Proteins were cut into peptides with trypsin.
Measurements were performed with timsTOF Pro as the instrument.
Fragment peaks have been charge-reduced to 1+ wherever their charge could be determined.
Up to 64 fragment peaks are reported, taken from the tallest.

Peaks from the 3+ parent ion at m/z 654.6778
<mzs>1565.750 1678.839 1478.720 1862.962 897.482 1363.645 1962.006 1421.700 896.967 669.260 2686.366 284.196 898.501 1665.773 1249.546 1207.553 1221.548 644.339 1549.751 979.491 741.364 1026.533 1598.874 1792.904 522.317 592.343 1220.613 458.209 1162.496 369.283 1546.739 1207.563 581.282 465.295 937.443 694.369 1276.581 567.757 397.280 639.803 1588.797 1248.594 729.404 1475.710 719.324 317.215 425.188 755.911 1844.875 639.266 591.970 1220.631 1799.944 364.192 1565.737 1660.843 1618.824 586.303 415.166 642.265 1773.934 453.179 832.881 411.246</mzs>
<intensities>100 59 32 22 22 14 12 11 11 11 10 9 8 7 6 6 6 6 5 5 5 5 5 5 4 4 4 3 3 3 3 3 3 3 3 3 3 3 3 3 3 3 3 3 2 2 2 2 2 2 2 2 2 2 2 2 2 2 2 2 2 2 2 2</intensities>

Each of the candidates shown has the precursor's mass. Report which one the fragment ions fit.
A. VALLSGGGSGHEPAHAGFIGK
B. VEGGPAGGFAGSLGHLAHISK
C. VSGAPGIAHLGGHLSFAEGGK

It's A: VALLSGGGSGHEPAHAGFIGK.

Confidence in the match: 99%
Peaks accounted for: 317.215: y3+, 592.343: y6+, 729.404: y7+, 897.482: y9+, 1026.533: y10+, 1220.613: y12+, 1421.700: y15+, 1478.720: y16+, 1565.750: y17+, 1678.839: y18+, 1862.962: y20+, 284.196: b3+, 397.280: b4+, 1660.843: y18-H2O+, 1773.934: y19-H2O+, 369.283: a4+, 1962.006: precursor+, 581.282: internal PAHAGF